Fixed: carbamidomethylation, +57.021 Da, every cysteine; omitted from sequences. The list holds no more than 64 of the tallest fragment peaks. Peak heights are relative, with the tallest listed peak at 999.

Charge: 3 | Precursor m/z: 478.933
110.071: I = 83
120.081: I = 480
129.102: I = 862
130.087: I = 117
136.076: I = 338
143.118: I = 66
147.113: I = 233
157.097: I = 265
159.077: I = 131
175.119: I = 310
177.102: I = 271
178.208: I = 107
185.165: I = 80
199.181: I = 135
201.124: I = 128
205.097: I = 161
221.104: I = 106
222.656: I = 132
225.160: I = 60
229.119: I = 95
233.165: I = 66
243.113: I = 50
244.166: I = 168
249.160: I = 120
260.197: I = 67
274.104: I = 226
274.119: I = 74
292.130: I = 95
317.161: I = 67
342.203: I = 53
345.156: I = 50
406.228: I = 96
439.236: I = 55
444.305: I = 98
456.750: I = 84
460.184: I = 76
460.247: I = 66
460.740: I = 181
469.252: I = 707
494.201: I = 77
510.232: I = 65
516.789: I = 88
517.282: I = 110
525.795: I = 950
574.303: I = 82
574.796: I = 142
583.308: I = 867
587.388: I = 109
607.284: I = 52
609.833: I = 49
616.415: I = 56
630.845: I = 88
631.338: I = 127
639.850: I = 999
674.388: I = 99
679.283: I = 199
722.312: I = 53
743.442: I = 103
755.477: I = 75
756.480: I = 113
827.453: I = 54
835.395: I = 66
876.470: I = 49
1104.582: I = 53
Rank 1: [+42.0106]-KVDFN[+0.9840]TSLINIK
Est. probability: 0.90
Also possible: [+42.0106]-KVDFNTSLIN[+0.9840]IK, probability 0.10
Too few site-determining ions to place the modification firmly.
PTMs: acetylation on the N-terminus and deamidation on N5 | Elemental formula: C65H107N15O21 | Monoisotopic mass: 1433.7766 Da
Peak identities, taking the likeliest candidate:
y9++: 525.795
y10++: 583.308
y1-H2O+: 129.102
immonium F: 120.081
y1+: 147.113
y4++: 244.166
y10-NH3++: 574.796
y1-NH3+: 130.087
y9-NH3++: 517.282
y9-H2O++: 516.789
y10-H2O++: 574.303
y2+: 260.197
a1+: 143.118

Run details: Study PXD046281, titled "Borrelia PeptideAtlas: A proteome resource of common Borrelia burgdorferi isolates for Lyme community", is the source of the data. The sample under study is from Borreliella burgdorferi. Recorded for this sample: run type: fraction series; strain: B31-5A4; extract: total proteome, high pH reversed-phase fractionation; fraction: fraction 3.